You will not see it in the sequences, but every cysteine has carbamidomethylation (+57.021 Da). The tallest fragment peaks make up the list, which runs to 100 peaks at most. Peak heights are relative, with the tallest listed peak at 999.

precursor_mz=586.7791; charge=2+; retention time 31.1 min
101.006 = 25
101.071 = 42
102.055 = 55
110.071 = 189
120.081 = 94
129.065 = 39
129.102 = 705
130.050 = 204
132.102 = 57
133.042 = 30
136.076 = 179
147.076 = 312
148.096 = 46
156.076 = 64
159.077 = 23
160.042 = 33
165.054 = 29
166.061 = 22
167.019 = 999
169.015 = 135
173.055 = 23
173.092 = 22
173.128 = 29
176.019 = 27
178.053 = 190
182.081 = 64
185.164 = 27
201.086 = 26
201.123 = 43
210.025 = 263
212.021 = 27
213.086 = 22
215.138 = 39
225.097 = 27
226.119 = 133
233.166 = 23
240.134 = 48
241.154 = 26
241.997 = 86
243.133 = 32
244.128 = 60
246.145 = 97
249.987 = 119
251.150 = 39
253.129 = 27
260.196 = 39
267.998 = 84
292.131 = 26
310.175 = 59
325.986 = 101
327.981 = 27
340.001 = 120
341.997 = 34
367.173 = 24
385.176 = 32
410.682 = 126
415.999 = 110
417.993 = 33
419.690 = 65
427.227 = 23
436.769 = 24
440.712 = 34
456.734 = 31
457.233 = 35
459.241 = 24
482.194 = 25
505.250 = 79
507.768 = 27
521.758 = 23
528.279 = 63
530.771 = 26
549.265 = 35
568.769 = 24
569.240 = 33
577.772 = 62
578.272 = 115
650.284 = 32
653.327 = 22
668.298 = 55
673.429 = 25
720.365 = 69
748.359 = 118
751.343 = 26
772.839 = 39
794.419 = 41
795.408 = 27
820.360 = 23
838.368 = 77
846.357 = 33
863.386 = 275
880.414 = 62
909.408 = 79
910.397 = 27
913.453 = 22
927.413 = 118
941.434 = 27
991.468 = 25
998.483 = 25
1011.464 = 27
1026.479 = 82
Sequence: HSAADSVTSAVQ, 99%
Mods: none
Intensity explained: 22%
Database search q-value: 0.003
From protein: Syntaxin-binding protein 6 (STXBP6, Q8NFX7)
Position in protein: 156-167
Species: Homo sapiens
Specificity: one end was not made by the enzyme
Residues whose order the peaks leave open: H1-S2, S6-V7, S9-A10
Peak labels: 147.076 [y_1] | 130.050 [y_1-NH3] | 110.071 [imm H] | 927.413 [b_10] | 578.272 [p-NH3++] | 246.145 [y_2] | 1026.479 [b_11] | 909.408 [b_10-H2O] | 838.368 [b_9-H2O] | 419.690 [b_9-H2O++] | 577.772 [p-H2O++] | 668.298 [b_7] | 101.071 [imm Q] | 129.065 [y_1-H2O] | 385.176 [b_8++] | 650.284 [b_7-H2O] | 225.097 [b_2] | 751.343 [b_8-H2O] | 482.194 [b_5] | 998.483 [a_11] | 367.173 [b_4]

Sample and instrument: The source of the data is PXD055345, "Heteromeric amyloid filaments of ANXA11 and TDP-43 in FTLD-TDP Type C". Sample source (organism): Homo sapiens. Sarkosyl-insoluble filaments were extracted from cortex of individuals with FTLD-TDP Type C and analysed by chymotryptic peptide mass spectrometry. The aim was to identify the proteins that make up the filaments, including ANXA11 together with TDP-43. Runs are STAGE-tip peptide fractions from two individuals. Protease for the digest: chymotrypsin. Precursors were fragmented using HCD; instrument: Q Exactive Plus.